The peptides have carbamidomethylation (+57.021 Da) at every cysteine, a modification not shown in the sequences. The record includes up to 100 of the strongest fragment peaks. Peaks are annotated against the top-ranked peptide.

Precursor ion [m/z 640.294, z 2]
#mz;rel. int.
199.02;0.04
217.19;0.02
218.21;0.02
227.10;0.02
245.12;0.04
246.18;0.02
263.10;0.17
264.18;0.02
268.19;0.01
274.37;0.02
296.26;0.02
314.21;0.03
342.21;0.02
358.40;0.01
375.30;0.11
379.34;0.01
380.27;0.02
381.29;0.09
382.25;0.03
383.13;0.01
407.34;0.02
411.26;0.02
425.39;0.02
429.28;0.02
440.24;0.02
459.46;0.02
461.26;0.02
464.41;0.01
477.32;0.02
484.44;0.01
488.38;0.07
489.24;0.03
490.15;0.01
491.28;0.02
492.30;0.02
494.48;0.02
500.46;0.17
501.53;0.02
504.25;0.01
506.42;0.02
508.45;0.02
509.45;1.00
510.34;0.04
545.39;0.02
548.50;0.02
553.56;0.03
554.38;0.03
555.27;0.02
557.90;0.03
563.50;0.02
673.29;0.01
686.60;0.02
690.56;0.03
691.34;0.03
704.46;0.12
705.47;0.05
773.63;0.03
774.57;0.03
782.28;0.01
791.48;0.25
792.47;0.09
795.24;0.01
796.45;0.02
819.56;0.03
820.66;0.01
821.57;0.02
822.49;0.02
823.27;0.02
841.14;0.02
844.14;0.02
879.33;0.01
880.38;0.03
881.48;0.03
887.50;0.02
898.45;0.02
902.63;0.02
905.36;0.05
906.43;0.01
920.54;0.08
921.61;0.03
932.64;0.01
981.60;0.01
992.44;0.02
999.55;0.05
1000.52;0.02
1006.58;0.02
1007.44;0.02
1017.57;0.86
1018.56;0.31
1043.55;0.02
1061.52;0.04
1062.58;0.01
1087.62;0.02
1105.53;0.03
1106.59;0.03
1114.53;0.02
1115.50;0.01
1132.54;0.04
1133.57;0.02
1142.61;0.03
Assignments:
274.37 → y2
375.30 → y3
488.38 → y4
704.46 → y6
791.48 → y7
920.54 → y8
1017.57 → y9
509.45 → y9++
1132.54 → y10
263.10 → b2
489.24 → b4
691.34 → b6
905.36 → b8
1105.53 → b10
999.55 → y9-H2O
500.46 → y9-H2O++
245.12 → b2-H2O
342.21 → b3-H2O
461.26 → a4
490.15 → b4 13C
705.47 → y6 13C
792.47 → y7 13C
906.43 → b8 13C
921.61 → y8 13C
1018.56 → y9 13C
1133.57 → y10 13C
Candidate sequences:
- M(ox)DPESDTLTVR | 99%
Formula: C51H86N14O22S
Matched intensity: 70%
Cleavages seen: 10 of 10
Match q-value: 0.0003
Protein's organism: Bdellovibrio bacteriovorus
Measured neutral mass: 1278.573 Da
Stretches of unproven order: none

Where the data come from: The sample: organism: Bdellovibrio bacteriovorus; material: cells; extract: sucrose gradient top fraction (soluble cytosolic proteins); method: LTQ Orbitrap Velos, CID, 120 min stepped gradient. Proteins were digested with trypsin. Fragmentation technique: CID. Expect fragment mass errors of up to 0.5 m/z.